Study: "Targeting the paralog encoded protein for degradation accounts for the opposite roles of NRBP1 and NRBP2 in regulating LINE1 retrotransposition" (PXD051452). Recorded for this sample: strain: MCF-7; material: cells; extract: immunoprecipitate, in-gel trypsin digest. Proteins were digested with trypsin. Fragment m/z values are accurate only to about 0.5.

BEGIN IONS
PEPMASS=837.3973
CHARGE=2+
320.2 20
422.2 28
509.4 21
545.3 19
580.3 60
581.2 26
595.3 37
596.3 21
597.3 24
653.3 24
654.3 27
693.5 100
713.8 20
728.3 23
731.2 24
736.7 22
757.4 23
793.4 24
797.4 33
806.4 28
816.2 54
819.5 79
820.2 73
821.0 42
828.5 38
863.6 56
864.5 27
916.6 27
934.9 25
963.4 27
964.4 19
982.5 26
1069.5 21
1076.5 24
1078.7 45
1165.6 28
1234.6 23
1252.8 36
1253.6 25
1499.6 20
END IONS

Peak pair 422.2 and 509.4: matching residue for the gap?
The separation is 87.2, consistent with serine (S) at residue mass 87.0.

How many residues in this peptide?
Residues: 14.

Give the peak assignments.
* 422.2 = y3 +FQK
* 509.4 = y4 +S
* 982.5 = y8
* 731.2 = y12++
* 545.3 = b5
* 1078.7 = b9
* 1165.6 = b10 +S
* 1252.8 = b11 +S
* 1234.6 = b11-H2O
* 793.4 = a7
* 1499.6 = y13-H2O or a13
* 828.5 = p-H2O++
* 1253.6 = b11 M+1

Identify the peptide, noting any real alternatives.
* RGSEDFETRSSFQK, 0.99

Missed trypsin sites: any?
2 found, after R1 and R9.

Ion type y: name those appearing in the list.
y3, y4, y8 and y12.